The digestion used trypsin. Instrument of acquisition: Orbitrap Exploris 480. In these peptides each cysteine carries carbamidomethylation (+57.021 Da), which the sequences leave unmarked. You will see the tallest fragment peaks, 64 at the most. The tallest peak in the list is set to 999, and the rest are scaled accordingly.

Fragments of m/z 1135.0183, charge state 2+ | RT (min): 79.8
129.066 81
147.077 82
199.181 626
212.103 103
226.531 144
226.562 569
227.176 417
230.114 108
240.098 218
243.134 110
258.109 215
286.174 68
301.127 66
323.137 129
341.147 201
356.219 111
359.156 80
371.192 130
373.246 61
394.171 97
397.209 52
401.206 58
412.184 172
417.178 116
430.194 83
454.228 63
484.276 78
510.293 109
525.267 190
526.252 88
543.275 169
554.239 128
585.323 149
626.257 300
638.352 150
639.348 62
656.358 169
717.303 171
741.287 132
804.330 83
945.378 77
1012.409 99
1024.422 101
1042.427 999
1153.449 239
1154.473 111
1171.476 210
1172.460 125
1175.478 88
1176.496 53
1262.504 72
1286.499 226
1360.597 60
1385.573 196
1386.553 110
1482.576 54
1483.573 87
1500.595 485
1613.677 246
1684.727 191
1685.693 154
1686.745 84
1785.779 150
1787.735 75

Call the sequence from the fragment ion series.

Neutral precursor mass: 2268.022 Da, from m/z 1135.0183 at charge 2+.

Stepping through the y ions from the C-terminus, beginning from water plus a proton (19.018):
y(n) 626.257: +607.239 = a gap, left open
y(n) 741.287: +115.030 = D
y(n) 945.378: +204.091 = maybe F + G; order not shown
y(n) 1042.427: +97.049 = P
y(n) 1171.476: +129.049 = E
y(n) 1286.499: +115.023 = D
y(n) 1385.573: +99.074 = V
y(n) 1500.595: +115.022 = D
y(n) 1613.677: +113.082 = L/I
y(n) 1684.727: +71.050 = A
y(n) 1785.779: +101.052 = T
MH+ - last y ion: 483.25 = a gap, left open

The b ions, taken from the N-terminus, build up from a proton (1.007):
b2 227.176: +226.169 = maybe L/I + L/I
b3 356.219: +129.043 = E
b4 484.276: +128.057 = Q
b5 585.323: +101.047 = T
b6 656.358: +71.035 = A

That gives (226.169 Da)EQTALDVDEP(204.091 Da)D(607.239 Da); these steps do not settle the rest. L is written for L/I.

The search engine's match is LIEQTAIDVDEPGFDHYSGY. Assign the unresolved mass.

Gap 226.169 -> LI (226.168)
Gap 204.091 -> GF (204.090)
Gap 607.239 -> HYSGY (607.239)
The whole peptide comes to 2268.022 Da, against 2268.022 measured.

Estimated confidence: almost certain
Peak assignments: 626.257 = y5, 741.287 = y6, 945.378 = y8, 1042.427 = y9, 1171.476 = y10, 1286.499 = y11, 1385.573 = y12, 1500.595 = y13, 1613.677 = y14, 1684.727 = y15, 1785.779 = y16, 227.176 = b2, 356.219 = b3, 484.276 = b4, 585.323 = b5, 656.358 = b6, 1024.422 = y9-H2O, 1153.449 = y10-H2O, 1482.576 = y13-H2O, 638.352 = b6-H2O, 199.181 = a2, 212.103 = QT-H2O internal, 230.114 = QT internal, 240.098 = EQ-H2O internal, 243.134 = IE internal, 258.109 = EQ internal, 286.174 = TAI internal, 341.147 = EQT-H2O internal, 359.156 = EQT internal, 371.192 = IEQ internal, 401.206 = TAID internal, 417.178 = PGFD internal, 430.194 = EQTA internal, 554.239 = PGFDH internal, 717.303 = PGFDHY internal, 1483.573 = y13-H2O 13C